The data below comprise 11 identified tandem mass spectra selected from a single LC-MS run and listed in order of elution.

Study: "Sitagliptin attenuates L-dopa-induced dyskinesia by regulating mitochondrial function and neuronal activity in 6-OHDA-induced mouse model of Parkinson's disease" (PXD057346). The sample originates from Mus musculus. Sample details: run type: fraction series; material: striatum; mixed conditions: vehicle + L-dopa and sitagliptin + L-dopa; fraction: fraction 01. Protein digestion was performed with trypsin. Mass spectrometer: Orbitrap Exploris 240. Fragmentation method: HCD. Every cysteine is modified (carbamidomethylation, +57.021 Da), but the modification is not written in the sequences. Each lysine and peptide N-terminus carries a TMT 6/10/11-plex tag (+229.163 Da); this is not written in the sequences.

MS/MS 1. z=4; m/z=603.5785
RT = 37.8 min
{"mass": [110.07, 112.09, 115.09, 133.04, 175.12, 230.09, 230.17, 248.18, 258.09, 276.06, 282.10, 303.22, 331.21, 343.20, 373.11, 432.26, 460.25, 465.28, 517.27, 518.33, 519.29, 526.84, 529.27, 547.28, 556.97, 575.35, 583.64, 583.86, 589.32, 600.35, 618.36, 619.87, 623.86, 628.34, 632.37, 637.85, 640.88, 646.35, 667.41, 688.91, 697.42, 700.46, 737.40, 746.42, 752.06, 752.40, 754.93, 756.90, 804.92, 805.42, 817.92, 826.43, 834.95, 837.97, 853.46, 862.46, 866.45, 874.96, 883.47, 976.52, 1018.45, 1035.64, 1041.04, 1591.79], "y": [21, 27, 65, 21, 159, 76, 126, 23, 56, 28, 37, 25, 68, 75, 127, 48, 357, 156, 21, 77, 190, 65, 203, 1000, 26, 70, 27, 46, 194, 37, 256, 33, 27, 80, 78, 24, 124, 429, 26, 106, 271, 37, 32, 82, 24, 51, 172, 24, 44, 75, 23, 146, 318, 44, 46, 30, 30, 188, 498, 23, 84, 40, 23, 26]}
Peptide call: TESVPCDINNPVRKPAR
Certainty: firm
PTMs: only the fixed ones | Chemical formula: C97[13C]8H177N29[15N]2O31S | Intensity explained: 89%
Explained peaks:
112.09,Imm-R-NH3
133.04,Imm-C(cam)
175.12,y1
230.09,int PC-CO
230.17,tag ion
258.09,int PC
276.06,int CD
303.22,a1
331.21,b1
343.20,y3
373.11,int PCD
432.26,a2
460.25,b2
465.28,y10(3+)
518.33,y7-NH3(2+)
519.29,a3
526.84,y7(2+)
529.27,b3-H2O
547.28,b3
556.97,y12(3+)
575.35,y8-NH3(2+)
583.86,y8(2+)
589.32,y13(3+)
618.36,a4
628.34,b4-H2O
632.37,y9-NH3(2+)
640.88,y9(2+)
646.35,b4
688.91,y10-NH3(2+)
697.42,y10(2+)
700.46,y4
746.42,y11-NH3(2+)
754.93,y11(2+)
826.43,y12-NH3(2+)
834.95,y12(2+)
874.96,y13-NH3(2+)
883.47,y13(2+)
976.52,y15(2+)
1018.45,b7
1035.64,y7-NH3
1041.04,y16(2+)

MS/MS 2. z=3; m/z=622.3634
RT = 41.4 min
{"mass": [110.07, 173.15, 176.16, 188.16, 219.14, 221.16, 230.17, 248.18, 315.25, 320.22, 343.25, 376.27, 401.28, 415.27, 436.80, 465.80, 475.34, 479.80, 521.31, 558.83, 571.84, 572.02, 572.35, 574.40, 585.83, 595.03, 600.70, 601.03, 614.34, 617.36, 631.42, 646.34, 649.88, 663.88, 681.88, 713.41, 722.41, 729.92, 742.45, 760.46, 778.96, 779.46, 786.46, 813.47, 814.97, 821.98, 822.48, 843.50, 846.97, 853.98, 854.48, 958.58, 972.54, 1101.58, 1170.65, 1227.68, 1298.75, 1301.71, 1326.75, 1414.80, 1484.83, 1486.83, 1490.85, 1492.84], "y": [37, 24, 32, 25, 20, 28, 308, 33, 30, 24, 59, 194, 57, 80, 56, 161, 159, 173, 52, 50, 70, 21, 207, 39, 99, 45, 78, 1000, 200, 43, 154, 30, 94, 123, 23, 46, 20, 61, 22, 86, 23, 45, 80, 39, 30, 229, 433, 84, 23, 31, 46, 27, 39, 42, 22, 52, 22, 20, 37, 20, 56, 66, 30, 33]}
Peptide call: LKEEM[+15.9949]EGVVK
Certainty: firm
PTMs: oxidation on M5 | Chemical formula: C74[13C]12H148N15[15N]3O24S | Intensity explained: 47%
Explained peaks:
230.17,tag ion
315.25,a1
343.25,b1
376.27,y1
415.27,b3(2+)
475.34,y2
479.80,b4(2+)
574.40,y3
601.03,p-CH4SO(3+)
631.42,y4
646.34,b7(2+)
742.45,y5-H2O
760.46,y5
843.50,y6-CH4SO
958.58,b4
972.54,y7-CH4SO
1101.58,y8-CH4SO
1170.65,b6-CH4SO
1227.68,b7-CH4SO
1326.75,b8-CH4SO

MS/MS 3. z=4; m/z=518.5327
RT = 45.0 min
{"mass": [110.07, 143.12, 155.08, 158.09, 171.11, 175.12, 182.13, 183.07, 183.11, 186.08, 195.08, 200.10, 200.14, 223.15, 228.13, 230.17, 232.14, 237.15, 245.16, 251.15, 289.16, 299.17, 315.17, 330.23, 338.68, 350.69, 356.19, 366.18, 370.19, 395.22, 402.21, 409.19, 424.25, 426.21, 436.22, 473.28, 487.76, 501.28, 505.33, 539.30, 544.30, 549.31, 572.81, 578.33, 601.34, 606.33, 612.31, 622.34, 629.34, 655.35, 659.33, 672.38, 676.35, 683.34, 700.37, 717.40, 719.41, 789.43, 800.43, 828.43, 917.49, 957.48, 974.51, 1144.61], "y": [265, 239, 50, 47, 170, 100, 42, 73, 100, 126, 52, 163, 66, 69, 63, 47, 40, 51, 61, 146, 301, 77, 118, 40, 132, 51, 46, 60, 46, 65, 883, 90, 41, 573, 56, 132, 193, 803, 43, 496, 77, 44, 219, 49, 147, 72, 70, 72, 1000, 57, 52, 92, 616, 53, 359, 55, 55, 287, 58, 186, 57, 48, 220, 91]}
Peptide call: GDVQAQVGLGQLHLHGGR
Certainty: firm
PTMs: only the fixed ones | Chemical formula: C86[13C]4H148N29[15N]O26 | Intensity explained: 89%
Explained peaks:
110.07,Imm-H
143.12,int GL-CO
158.09,y1-NH3
171.11,int GL
175.12,y1
186.08,int GQ
195.08,int HG
200.10,int QA
200.14,int VQ-CO
223.15,int LH-CO
228.13,int VQ
230.17,tag ion
232.14,y2
251.15,int LH
289.16,y3
299.17,int VQA
338.68,y6(2+)
356.19,int AQVG
395.22,y7(2+)
402.21,b2
409.19,y4-NH3
426.21,y4
436.22,int GQLH
473.28,a3
487.76,y9(2+)
501.28,b3
539.30,y5
544.30,y10(2+)
572.81,y11(2+)
601.34,a4
612.31,b4-NH3
622.34,y12(2+)
629.34,b4
659.33,y6-NH3
672.38,a5
676.35,y6
683.34,b5-NH3
700.37,b5
789.43,y7
800.43,a6
828.43,b6
917.49,y8
957.48,y9-NH3
974.51,y9
1144.61,y11

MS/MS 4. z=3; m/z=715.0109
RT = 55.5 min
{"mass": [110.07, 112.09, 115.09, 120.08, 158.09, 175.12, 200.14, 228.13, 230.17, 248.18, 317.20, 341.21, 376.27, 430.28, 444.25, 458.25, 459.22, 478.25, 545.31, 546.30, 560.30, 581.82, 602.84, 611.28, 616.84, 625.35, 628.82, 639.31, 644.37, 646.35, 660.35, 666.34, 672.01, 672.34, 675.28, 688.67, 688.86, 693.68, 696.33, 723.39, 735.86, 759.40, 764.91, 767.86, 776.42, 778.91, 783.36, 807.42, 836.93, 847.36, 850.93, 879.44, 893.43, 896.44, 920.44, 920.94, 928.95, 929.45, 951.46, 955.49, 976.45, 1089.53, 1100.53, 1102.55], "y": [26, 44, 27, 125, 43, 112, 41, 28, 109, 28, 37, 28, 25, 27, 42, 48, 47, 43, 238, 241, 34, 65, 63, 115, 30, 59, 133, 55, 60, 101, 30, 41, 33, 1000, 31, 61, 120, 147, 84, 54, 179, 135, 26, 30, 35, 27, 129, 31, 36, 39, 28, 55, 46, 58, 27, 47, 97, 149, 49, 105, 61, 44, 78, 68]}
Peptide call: SIDVDRGFLSGPM[+15.9949]GSGM[+15.9949]R
Certainty: firm
PTMs: oxidation on M13 and oxidation on M17 | Chemical formula: C86[13C]4H148N25[15N]O30S2 | Intensity explained: 32%
Explained peaks:
112.09,Imm-R-NH3
120.08,Imm-F
158.09,y1-NH3
175.12,y1
230.17,tag ion
317.20,b1
430.28,b2
458.25,b6(2+)
459.22,y5-CH4SO
478.25,b7-NH3(2+)
545.31,b3
560.30,b8(2+)
616.84,b9(2+)
644.37,b4
660.35,b10(2+)
688.86,b11(2+)
693.68,p-CH4SO(3+)
759.40,b5
847.36,y9-CH4SO
955.49,b7-NH3
976.45,b17-NH3(2+)
1102.55,b8-NH3

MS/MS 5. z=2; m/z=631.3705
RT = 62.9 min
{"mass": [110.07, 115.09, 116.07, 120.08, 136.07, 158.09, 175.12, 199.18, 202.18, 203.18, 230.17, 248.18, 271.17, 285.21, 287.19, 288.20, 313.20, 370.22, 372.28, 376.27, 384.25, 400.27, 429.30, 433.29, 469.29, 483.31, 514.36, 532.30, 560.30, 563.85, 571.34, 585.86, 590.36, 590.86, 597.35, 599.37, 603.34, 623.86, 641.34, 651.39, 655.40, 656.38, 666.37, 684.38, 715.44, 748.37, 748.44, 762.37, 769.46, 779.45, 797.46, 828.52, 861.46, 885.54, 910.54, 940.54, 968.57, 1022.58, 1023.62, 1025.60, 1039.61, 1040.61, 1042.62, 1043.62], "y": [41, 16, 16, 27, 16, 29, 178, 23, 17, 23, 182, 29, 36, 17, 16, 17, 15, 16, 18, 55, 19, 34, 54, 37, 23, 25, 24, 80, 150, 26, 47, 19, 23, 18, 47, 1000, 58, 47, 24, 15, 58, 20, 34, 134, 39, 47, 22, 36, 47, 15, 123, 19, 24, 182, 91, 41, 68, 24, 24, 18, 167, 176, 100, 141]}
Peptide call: M[+15.9949]GINSILLR
Certainty: good
PTMs: oxidation on M1 | Chemical formula: C52[13C]4H101N14[15N]O15S | Intensity explained: 53%
Explained peaks:
158.09,y1-NH3
175.12,y1
230.17,tag ion
271.17,y2-NH3
288.20,y2
370.22,b2-CH4SO
384.25,y3-NH3
483.31,b3-CH4SO
514.36,y4
597.35,b4-CH4SO
599.37,p-CH4SO(2+)
684.38,b5-CH4SO
715.44,y6
748.37,b5
797.46,b6-CH4SO
828.52,y7
861.46,b6
885.54,y8
910.54,b7-CH4SO

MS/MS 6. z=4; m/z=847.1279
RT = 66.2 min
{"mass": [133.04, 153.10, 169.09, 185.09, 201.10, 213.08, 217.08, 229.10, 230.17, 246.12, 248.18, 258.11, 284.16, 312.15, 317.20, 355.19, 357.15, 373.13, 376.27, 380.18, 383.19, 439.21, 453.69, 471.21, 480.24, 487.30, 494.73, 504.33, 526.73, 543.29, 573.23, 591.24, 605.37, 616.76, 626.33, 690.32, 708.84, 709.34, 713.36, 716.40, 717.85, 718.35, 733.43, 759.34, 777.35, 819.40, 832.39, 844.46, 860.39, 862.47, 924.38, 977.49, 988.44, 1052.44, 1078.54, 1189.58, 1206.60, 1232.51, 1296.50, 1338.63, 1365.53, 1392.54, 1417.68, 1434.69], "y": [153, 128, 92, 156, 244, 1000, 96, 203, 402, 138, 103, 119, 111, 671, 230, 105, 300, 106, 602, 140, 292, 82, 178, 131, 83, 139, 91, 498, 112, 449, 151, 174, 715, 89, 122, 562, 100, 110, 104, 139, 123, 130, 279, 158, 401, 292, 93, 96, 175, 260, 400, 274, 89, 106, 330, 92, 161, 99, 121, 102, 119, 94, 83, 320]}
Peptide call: SPEM[+15.9949]SM[+15.9949]QEDCIPDVAPMQTDEQTQK
Certainty: firm
PTMs: oxidation on M4 and oxidation on M6 | Chemical formula: C132[13C]8H227N33[15N]2O53S4 | Intensity explained: 84%
Explained peaks:
133.04,Imm-C(cam)
169.09,int AP
185.09,int PD-CO
201.10,int PM-CO
213.08,int PD
217.08,int TD
229.10,int PM
230.17,tag ion
258.11,int QE
312.15,int PDV
317.20,b1
357.15,int PMQ
373.13,int QED
376.27,y1
383.19,int PDVA
480.24,int PDVAP
487.30,y2-NH3
504.33,y2
543.29,b3
573.23,int PMQTD
605.37,y3
626.33,b4-CH4SO
690.32,b4
708.84,y10-H2O(2+)
709.34,y10-NH3(2+)
713.36,b5-CH4SO
716.40,y4-NH3
717.85,y10(2+)
718.35,y10(2+)+i
733.43,y4
759.34,b5-H2O
777.35,b5
844.46,y5-H2O
860.39,b6-CH4SO
862.47,y5
924.38,b6
977.49,y6
988.44,b7-CH4SO
1052.44,b7
1078.54,y7
1189.58,y8-NH3
1206.60,y8
1232.51,b9-CH4SO
1296.50,b9
1392.54,b10-CH4SO
1434.69,y10

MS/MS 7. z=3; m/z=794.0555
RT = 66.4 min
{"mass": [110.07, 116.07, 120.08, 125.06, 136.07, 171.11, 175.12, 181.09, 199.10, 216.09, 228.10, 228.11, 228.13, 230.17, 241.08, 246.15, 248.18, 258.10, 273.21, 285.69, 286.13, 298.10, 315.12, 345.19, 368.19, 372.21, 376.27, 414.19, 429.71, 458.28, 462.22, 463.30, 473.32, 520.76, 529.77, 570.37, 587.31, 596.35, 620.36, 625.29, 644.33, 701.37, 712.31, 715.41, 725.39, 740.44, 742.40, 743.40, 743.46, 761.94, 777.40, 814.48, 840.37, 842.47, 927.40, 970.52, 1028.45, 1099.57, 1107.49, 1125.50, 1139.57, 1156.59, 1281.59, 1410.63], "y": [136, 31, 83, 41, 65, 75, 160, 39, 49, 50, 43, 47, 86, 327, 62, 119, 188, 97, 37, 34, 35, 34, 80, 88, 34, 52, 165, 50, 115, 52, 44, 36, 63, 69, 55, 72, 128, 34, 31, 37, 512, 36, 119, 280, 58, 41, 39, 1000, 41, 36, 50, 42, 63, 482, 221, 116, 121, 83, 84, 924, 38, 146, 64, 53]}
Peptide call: DIEGVVQEGVPTSQSYSEAR
Certainty: firm
PTMs: only the fixed ones | Chemical formula: C98[13C]4H163N26[15N]O38 | Intensity explained: 77%
Explained peaks:
136.07,Imm-Y
171.11,int PT-CO
175.12,y1
181.09,int PT-H2O
199.10,int PT
216.09,int SQ
228.13,int VQ
230.17,tag ion
246.15,y2
258.10,int QE
286.13,int EGV
315.12,int QEG
345.19,b1
414.19,int VQEG
458.28,b2
462.22,y4
587.31,b3
625.29,y5
644.33,b4
712.31,y6
715.41,a5
725.39,b5-H2O
743.40,b5
814.48,a6
840.37,y7
842.47,b6
927.40,y8
970.52,b7
1028.45,y9
1099.57,b8
1107.49,y10-H2O
1125.50,y10
1156.59,b9
1281.59,y12
1410.63,y13

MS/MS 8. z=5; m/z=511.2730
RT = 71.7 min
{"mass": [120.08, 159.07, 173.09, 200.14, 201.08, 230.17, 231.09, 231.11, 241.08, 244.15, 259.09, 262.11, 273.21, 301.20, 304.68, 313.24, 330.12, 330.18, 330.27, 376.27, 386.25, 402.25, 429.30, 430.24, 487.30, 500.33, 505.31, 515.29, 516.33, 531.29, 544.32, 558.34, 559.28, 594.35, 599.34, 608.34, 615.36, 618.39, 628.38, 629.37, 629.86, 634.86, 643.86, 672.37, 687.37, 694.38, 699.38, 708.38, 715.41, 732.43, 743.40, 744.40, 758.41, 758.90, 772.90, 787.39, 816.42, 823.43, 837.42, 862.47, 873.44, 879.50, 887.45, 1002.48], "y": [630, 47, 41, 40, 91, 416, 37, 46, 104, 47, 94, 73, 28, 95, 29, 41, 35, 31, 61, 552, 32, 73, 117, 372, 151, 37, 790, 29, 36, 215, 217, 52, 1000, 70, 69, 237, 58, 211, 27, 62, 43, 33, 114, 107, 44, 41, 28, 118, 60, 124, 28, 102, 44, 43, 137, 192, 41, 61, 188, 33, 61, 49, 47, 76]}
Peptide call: AEEIDAKAEEEFNIEK
Certainty: firm
PTMs: only the fixed ones | Chemical formula: C104[13C]12H185N22[15N]3O38 | Intensity explained: 87%
Explained peaks:
120.08,Imm-F
173.09,int AE-CO
201.08,int AE
230.17,tag ion
231.09,int EE-CO
241.08,int EE-H2O
244.15,y2-H2O(2+)
259.09,int EE
262.11,int FN
273.21,a1
301.20,b1
330.12,int AEE
376.27,y1
402.25,a2
429.30,int AK
430.24,b2
487.30,y2-H2O
500.33,int AKA
505.31,y2
531.29,a3
544.32,int DAK
558.34,int KAE
559.28,b3
599.34,b7-H2O(2+)
608.34,b7(2+)
615.36,int DAKA
618.39,y3
629.37,int AKAE
634.86,b8-H2O(2+)
643.86,b8(2+)
672.37,b4
687.37,int KAEE
699.38,b9-H2O(2+)
708.38,b9(2+)
715.41,y4-NH3
732.43,y4
772.90,b10(2+)
787.39,b5
837.42,b11(2+)
862.47,y5-NH3
879.50,y5

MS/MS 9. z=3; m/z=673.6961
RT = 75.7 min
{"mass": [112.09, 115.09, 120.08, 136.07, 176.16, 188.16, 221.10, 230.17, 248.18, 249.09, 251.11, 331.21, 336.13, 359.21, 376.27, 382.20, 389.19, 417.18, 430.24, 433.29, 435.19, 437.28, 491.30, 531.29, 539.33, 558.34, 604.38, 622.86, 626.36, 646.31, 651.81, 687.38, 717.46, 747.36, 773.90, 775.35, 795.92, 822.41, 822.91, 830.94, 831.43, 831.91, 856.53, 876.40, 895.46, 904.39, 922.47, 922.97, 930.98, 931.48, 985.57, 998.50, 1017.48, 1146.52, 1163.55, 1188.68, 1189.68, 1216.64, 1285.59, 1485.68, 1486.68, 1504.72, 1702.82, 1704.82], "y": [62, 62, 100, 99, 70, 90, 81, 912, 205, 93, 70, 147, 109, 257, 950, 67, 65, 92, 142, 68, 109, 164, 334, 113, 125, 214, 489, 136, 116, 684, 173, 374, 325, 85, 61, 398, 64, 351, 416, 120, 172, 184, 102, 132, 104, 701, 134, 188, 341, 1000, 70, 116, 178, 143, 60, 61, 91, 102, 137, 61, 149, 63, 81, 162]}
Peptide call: EATDEELERILDK
Certainty: firm
PTMs: only the fixed ones | Chemical formula: C81[13C]8H149N19[15N]2O31 | Intensity explained: 63%
Explained peaks:
112.09,Imm-R-NH3
230.17,tag ion
331.21,a1
359.21,b1
376.27,y1
430.24,b2
437.28,y5(2+)
491.30,y2
531.29,b3
558.34,y7(2+)
604.38,y3
622.86,y8(2+)
646.31,b4
651.81,b9(2+)
687.38,y9(2+)
717.46,y4
747.36,a5
775.35,b5
822.41,b12(2+)
822.91,b12(2+)+i
830.94,y12(2+)
856.53,y5-NH3
876.40,a6
904.39,b6
985.57,y6-NH3
1017.48,b7
1146.52,b8
1285.59,b9-NH3

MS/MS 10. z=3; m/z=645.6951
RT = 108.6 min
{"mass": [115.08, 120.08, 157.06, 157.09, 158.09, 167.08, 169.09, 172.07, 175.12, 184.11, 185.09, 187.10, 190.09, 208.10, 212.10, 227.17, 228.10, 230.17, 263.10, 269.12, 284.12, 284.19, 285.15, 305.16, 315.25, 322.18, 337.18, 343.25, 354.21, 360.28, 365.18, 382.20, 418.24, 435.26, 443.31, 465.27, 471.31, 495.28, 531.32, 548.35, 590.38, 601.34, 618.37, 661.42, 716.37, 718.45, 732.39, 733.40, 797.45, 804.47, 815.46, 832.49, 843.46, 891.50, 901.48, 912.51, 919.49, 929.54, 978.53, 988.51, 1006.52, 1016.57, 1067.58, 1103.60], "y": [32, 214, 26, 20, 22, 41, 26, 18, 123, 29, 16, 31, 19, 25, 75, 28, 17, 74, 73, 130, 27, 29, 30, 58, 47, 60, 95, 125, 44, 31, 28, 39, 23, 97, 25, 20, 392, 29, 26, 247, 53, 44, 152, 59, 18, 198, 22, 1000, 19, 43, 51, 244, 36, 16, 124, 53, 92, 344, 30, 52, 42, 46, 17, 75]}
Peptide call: LQFDVSSPNGILLFR
Certainty: firm
PTMs: only the fixed ones | Chemical formula: C87[13C]4H144N21[15N]O24 | Intensity explained: 91%
Explained peaks:
120.08,Imm-F
157.09,int SP-CO
158.09,y1-NH3
167.08,int SP-H2O
169.09,int VS-H2O
172.07,int NG
175.12,y1
184.11,int PN-CO
185.09,int SP
187.10,int VS
212.10,int PN
227.17,int IL
230.17,tag ion
263.10,int FD
269.12,int PNG
284.19,int GIL
285.15,int NGI
305.16,y2-NH3
315.25,a1
322.18,y2
343.25,b1
382.20,int PNGI
418.24,y3-NH3
435.26,y3
443.31,a2
465.27,y8(2+)
471.31,b2
495.28,int PNGIL
531.32,y4-NH3
548.35,y4
590.38,a3
601.34,b3-NH3
618.37,b3
661.42,y5
716.37,b4-NH3
718.45,y6
733.40,b4
815.46,y7-NH3
832.49,y7
891.50,a6
901.48,b6-H2O
912.51,y8-NH3
919.49,b6
929.54,y8
978.53,a7
988.51,b7-H2O
1006.52,b7
1016.57,y9
1103.60,y10

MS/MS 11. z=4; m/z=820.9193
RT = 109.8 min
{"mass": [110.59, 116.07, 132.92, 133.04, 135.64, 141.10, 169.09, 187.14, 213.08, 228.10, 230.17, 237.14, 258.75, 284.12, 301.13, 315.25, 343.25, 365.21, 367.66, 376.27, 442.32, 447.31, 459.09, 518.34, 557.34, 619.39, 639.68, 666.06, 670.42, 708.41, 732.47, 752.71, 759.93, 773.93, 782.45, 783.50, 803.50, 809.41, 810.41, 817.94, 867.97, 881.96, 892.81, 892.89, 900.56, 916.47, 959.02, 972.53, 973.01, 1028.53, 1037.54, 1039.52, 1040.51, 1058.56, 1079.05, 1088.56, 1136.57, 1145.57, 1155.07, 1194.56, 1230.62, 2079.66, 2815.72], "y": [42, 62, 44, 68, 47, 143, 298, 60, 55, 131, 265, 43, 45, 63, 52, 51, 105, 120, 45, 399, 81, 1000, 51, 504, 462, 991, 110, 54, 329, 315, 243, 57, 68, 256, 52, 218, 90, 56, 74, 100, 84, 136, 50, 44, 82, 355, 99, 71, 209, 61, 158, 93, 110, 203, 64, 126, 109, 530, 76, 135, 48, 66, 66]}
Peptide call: LVDIICDKM[+15.9949]NESLEPSSSPGSNGK
Certainty: good
PTMs: oxidation on M9 | Chemical formula: C130[13C]12H237N32[15N]3O48S2 | Intensity explained: 24%
Explained peaks:
133.04,Imm-C(cam)
230.17,tag ion
315.25,a1
343.25,b1
376.27,y1
442.32,b2
557.34,b3
670.42,b4
708.41,b8(2+)
783.50,b5
1058.56,b7